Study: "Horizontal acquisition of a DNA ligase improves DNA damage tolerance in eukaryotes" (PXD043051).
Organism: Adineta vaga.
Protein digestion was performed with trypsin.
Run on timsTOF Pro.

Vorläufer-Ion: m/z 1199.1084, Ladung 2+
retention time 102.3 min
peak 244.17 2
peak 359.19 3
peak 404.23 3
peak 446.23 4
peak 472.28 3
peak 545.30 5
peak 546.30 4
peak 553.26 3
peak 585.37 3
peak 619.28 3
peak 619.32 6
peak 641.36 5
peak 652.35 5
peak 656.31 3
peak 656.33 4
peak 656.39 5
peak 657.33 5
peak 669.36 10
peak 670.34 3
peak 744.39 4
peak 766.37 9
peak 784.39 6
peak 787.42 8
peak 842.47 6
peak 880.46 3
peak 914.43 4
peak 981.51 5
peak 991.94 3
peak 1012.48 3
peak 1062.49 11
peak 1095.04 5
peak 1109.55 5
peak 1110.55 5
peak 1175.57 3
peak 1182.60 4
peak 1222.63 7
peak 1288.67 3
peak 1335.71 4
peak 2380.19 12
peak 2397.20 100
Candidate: GLIDGNVDFMLIETIFDTANAK, 90%
Modified residues: none
Chemical formula: C107H169N25O35S
Calculated monoisotopic mass: 2396.1934 Da
Error: +3.7 ppm
Intensity explained: 61%
Precursor neutral mass: 2396.202 Da
Residues whose order the peaks leave open: G1-V7, F9-M10, E13-I15, F16-K22
Fragment assignments:
mz,ion
553.26,b6-17
641.36,a7
669.36,b7
766.37,y7
784.39,b8
914.43,b9-17
1062.49,b10
1109.55,y10
1110.55,y10 isotope
1175.57,b11
1222.63,y11
1288.67,b12
1335.71,y12
2397.20,parent